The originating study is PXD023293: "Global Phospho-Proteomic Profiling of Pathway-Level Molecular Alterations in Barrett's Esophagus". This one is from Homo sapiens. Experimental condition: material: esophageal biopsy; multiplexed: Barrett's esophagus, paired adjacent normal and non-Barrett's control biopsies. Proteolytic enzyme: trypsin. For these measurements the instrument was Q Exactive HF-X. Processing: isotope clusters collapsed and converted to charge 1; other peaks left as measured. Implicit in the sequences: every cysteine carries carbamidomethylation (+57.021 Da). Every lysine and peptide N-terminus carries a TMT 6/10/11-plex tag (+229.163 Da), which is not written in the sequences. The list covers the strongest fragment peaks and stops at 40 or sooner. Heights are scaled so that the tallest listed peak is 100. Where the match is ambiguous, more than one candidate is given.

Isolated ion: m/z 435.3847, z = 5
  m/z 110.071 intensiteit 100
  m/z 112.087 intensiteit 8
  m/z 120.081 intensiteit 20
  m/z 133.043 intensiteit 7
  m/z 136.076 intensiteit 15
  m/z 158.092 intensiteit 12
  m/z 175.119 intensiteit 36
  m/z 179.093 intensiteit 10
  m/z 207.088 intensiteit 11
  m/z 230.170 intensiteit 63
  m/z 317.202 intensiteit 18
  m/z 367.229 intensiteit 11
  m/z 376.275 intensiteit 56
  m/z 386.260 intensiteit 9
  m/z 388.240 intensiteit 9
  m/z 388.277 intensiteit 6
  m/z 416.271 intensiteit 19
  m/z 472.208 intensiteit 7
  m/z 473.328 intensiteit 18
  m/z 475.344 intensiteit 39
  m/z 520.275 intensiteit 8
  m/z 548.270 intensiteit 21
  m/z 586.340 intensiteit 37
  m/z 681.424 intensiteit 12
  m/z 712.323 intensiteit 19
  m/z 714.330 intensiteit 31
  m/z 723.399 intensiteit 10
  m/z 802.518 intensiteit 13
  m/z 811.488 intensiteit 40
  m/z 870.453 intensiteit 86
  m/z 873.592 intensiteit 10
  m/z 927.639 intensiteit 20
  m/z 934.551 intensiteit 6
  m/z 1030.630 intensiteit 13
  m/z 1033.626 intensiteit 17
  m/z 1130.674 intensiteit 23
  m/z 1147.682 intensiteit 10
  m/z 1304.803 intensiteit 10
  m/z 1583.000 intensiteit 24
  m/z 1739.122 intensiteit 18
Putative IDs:
1) EGGYTCECFEDFTEIS, probability 0.60
2) none of these, probability 0.40
Neutral mass: 2171.887 Da
Peaks accounted for:
F immonium	120.081
C(cam) immonium	133.043
Y immonium	136.076
cleaved tag	230.170
a2	388.240